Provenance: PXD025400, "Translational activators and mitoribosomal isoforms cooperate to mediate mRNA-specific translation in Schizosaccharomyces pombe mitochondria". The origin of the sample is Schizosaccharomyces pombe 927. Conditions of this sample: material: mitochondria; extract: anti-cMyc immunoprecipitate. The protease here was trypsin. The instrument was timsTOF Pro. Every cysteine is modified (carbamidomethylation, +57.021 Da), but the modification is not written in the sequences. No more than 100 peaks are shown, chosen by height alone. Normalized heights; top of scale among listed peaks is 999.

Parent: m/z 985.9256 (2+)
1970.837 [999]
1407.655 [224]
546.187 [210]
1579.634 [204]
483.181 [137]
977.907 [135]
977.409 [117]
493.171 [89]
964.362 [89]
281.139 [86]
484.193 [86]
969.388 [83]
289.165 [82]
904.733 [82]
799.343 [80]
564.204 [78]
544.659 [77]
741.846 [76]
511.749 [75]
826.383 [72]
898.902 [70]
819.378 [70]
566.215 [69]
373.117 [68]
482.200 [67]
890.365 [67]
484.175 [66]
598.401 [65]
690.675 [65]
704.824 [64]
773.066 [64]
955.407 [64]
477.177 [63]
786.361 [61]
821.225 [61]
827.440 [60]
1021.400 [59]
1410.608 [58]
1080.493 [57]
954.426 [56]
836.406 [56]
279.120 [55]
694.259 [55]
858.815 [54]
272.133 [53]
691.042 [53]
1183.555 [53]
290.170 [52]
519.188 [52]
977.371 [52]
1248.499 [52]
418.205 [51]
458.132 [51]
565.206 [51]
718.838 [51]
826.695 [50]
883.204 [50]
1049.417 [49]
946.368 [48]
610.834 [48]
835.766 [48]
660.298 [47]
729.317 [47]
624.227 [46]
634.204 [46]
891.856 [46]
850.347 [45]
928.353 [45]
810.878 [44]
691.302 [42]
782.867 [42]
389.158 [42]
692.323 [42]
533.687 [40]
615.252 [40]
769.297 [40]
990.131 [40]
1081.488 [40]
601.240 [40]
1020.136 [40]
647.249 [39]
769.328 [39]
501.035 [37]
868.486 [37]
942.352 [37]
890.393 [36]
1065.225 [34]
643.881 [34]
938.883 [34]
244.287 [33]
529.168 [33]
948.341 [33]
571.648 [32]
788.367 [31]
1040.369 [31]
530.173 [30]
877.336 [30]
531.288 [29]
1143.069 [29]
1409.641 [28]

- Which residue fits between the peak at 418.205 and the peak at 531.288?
  The separation is 113.083, consistent with leucine or isoleucine (L/I) at residue mass 113.084.

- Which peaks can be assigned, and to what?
  1970.837  p
1407.655  y_11
977.907  p-17(2+) 13C
977.409  p-17(2+)
493.171  b_5
289.165  y_2
564.204  b_6
898.902  y_15(2+)
819.378  y_6
890.365  y_15-17(2+)
1021.400  b_10-17
1080.493  y_8
272.133  y_2-17
418.205  y_3
565.206  b_6 13C
1081.488  y_8 13C
531.288  y_4

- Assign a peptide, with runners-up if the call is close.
  SSGNM(ox)APETFNQCIENR
Confidence: 99%
Runners-up: none close

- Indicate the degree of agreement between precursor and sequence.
  Theoretical m/z = 985.9202, thus error = +5.5 ppm.